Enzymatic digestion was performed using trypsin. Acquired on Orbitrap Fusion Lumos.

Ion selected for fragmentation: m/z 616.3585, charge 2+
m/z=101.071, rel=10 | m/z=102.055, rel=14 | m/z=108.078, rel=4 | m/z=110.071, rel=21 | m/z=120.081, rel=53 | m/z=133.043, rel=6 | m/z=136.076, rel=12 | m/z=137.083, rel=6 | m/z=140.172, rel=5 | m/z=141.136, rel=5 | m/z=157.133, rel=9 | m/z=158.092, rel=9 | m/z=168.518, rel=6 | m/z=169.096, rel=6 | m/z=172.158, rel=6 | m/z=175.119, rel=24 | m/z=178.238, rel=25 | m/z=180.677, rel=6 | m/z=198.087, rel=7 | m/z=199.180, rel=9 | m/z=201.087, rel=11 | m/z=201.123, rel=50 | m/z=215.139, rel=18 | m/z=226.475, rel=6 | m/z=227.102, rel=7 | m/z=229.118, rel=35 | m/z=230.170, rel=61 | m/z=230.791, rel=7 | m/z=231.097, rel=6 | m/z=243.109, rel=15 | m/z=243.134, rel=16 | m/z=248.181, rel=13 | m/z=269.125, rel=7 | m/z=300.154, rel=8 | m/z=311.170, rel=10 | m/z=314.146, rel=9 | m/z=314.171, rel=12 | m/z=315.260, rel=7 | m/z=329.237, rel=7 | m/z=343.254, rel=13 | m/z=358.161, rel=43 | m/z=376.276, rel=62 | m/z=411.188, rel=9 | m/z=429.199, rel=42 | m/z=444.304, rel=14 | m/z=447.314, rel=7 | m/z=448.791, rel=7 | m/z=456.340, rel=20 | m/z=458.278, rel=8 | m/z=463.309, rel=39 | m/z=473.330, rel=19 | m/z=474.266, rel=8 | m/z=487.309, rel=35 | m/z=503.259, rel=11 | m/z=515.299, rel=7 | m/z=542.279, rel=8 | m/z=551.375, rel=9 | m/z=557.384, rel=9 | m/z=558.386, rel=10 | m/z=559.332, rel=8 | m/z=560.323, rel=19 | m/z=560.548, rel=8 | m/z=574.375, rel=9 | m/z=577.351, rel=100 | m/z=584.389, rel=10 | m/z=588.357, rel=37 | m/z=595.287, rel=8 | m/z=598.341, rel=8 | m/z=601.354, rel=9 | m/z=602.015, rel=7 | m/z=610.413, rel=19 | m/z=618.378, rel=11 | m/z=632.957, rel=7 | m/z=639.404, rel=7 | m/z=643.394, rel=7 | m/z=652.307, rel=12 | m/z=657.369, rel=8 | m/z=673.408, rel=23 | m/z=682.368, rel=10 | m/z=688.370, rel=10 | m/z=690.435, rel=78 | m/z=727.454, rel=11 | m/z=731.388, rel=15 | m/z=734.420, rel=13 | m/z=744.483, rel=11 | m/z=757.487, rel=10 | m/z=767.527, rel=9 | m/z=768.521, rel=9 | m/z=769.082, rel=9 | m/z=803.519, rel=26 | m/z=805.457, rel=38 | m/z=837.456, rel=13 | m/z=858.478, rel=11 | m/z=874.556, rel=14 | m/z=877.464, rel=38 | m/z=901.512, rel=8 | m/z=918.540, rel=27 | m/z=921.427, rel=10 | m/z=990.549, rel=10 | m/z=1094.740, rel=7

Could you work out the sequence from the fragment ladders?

The precursor's neutral mass is 1230.702 Da, given m/z 616.3585 and charge 2+.

Here is the y series, read from the C-terminus and starting from water plus a proton (19.018):
y1 376.276: +357.258 = K(+229.16)
y2 463.309: +87.033 = S
y3 577.351: +114.042 = N
y4 690.435: +113.084 = L/I
y5 803.519: +113.084 = L/I
y6 874.556: +71.037 = A
The whole peptide (MH+) lies 357.15 above the last y ion, matching an unresolved gap

b ladder as read from the N-terminus, with a proton (1.007) as the base:
b2 229.118: +228.111 = perhaps D + L/I, or E + V, or M + P (order unknown)
b3 358.161: +129.043 = E
b4 429.199: +71.038 = A
b5 542.279: +113.080 = L/I

That gives {228.111}EALLNSK(+229.16); these steps do not settle the rest. Read L as L or I.

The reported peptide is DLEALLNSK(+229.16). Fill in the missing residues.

228.111: DL, 228.111 by calculation
Calculated mass 1230.702 Da; observed 1230.702 Da.

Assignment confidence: 99%
Matched peaks: [(102.055, "immonium E"), (201.123, "a2"), (229.118, "b2"), (230.170, "tag ion"), (314.171, "internal LEA"), (358.161, "b3"), (376.276, "y1"), (411.188, "b4-18"), (429.199, "b4"), (463.309, "y2"), (542.279, "b5"), (560.323, "y3-17"), (577.351, "y3"), (673.408, "y4-17"), (690.435, "y4"), (803.519, "y5"), (874.556, "y6")]